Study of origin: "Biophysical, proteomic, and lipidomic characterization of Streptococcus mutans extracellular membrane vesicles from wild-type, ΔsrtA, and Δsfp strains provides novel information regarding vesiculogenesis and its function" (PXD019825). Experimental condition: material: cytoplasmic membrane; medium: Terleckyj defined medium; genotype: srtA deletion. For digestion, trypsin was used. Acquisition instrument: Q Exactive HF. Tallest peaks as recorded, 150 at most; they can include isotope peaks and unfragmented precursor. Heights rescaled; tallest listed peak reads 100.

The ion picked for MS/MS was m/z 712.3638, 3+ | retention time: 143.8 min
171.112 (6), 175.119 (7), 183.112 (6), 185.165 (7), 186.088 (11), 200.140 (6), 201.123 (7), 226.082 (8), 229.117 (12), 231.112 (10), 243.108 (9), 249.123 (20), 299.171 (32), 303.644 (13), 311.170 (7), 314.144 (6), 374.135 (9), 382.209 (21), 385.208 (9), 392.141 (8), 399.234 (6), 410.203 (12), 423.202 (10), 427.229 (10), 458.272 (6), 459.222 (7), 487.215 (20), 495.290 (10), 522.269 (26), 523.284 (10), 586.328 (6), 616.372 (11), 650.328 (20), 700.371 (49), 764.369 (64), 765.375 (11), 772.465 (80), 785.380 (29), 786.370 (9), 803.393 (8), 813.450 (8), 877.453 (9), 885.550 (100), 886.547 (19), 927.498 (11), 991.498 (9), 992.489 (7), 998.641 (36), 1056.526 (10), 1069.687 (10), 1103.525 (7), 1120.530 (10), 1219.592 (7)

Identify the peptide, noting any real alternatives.
EFDLLNALVENINQVM(+15.99)TR - 99%

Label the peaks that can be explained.
764.369  y6
700.371  y6-CH4SO
299.171  LNA internal
785.380  b7-H2O
522.269  y4
249.123  a2
487.215  b4-H2O
650.328  y5
927.498  y8-CH4SO
765.375  y6+i
1120.530  y9
423.202  y3
991.498  y8
786.370  b7-NH3
374.135  b3-H2O
877.453  y7
803.393  b7
392.141  b3
175.119  y1
458.272  y4-CH4SO
586.328  y5-CH4SO
Likely interfering peptide: LGANAILGVSIAVAR, charge 2, m/z 712.93; its peaks: b2 171.112, b5 427.229, y6 616.372, y8 772.465, y9 885.550